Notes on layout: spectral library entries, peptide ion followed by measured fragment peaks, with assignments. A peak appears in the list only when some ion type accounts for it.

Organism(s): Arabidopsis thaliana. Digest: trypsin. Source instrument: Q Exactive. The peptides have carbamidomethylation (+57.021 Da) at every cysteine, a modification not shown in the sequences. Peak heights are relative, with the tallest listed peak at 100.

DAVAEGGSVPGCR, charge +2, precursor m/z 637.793
102.055	12	imm(E)
143.118	6	int AV-CO
159.076	31	a2
171.112	15	int AV
173.092	9	int AE-CO
175.119	63	y1
187.071	90	b2
201.085	19	int AE
258.145	15	a3
286.139	72	b3
357.176	7	b4
472.196	42	y4-NH3
489.223	100	y4
588.296	6	y5
732.350	17	y7
789.364	95	y8
918.407	54	y9
989.448	64	y10
Match confidence: 99%